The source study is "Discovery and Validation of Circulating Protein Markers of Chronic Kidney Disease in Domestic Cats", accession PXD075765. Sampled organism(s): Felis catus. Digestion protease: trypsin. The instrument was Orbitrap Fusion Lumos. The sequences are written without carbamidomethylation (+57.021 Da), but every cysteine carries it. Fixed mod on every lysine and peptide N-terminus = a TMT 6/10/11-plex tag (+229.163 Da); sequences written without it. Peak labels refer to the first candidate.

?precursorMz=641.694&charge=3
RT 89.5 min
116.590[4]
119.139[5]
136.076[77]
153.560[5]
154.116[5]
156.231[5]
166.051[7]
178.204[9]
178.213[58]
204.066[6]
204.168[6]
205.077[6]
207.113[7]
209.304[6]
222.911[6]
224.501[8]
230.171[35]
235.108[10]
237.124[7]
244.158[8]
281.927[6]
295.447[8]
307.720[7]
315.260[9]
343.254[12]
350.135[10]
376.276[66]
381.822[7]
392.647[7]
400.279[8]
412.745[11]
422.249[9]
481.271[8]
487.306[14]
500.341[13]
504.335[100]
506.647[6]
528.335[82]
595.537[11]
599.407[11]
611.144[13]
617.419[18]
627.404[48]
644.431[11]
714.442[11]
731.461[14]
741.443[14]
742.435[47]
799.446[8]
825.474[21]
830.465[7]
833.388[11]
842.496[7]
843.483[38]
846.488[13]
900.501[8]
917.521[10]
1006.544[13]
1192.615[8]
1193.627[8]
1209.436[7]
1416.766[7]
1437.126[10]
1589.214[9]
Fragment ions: 136.076 [imm(Y)], 207.113 [internal-YA-CO], 230.171 [tag ion], 235.108 [internal-YA], 244.158 [y2-NH3 2+], 315.260 [a1], 343.254 [b1], 350.135 [internal-YAD], 376.276 [y1], 400.279 [b2], 487.306 [y2-NH3], 500.341 [a3], 504.335 [y2], 528.335 [b3], 599.407 [y3-H2O], 617.419 [y3], 627.404 [b4], 714.442 [y4-NH3], 731.461 [y4], 742.435 [b5], 825.474 [b6-H2O], 843.483 [b6], 846.488 [y5], 900.501 [y6-NH3], 917.521 [y6], 1006.544 [b7], 1192.615 [b9], 1193.627 [b9 isotope]
Candidate peptides:
1) LGQVN[Deamidated]TYADNLQK | 98%
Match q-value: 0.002
Protein match: Apolipoprotein A-IV (APOA4, M3W955)
Residues: 66-78
Stretches of unproven order: none